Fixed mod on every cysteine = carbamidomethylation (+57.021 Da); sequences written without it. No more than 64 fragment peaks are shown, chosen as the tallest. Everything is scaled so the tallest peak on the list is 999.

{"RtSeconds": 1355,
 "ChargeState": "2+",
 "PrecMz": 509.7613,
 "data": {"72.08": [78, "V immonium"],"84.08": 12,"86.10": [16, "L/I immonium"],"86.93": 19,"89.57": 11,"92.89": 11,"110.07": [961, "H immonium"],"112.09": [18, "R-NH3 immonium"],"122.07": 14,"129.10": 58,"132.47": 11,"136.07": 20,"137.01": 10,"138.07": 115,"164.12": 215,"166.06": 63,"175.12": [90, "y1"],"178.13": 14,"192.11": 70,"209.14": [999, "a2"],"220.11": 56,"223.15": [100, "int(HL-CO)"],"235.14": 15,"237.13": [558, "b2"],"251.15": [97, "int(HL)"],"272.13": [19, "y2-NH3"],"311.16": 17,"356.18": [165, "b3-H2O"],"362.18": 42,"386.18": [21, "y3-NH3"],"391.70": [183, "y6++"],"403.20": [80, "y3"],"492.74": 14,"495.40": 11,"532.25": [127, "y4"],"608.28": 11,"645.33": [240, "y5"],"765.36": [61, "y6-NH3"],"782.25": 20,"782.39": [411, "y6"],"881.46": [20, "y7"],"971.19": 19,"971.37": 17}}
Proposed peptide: HVHLENNR (confidence 99%)
Chemical formula: C42H67N17O13 | Error: -2.3 ppm | Protein's organism: Homo sapiens | Neutral mass: 1017.508 Da | Order not fixed by the main ion series: none

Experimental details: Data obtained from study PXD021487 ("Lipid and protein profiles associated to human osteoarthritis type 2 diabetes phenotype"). The sample comes from Homo sapiens. Sample details: material: cartilage tissue; clinical group: osteoarthritis; extract: tryptic peptide digest. The proteins had been digested by trypsin. Peptides were fragmented with HCD and the spectra were recorded on Q Exactive.